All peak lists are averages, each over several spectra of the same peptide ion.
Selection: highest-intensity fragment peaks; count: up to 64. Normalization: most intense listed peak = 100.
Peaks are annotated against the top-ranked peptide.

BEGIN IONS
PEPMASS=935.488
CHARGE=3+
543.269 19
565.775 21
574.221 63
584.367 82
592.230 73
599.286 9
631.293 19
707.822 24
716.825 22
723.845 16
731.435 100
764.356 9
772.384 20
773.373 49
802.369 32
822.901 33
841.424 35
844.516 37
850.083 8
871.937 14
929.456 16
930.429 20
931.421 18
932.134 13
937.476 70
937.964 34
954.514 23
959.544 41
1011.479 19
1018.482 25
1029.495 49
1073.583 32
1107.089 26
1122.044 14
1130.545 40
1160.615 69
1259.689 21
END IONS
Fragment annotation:
m/z 731.435: y7
m/z 584.367: y6
m/z 592.230: b6
m/z 1160.615: y11
m/z 574.221: b6-H2O
m/z 1029.495: b10
m/z 959.544: y9
m/z 1130.545: b11
m/z 844.516: y8
m/z 1073.583: y10
m/z 802.369: b8
m/z 1107.089: y21²⁺
m/z 1259.689: y12
m/z 930.429: b9
m/z 1011.479: b10-H2O
m/z 931.421: b9 isotope
First choice: AGTC[Carbamidomethyl]TTPIQVTSSQLVSNDIFPAAVVK
Est. probability: 90%
Modifications: carbamidomethylation on C4
Formula: C122H202N32O41S
Monoisotopic mass: 2803.4426 Da
Bonds covered: 12 of 26
Order taken from the database: A1-T6, P7-I8, S12-L15, P22-K27

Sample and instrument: Sample species: Zea mays. Fragmentation type: CID.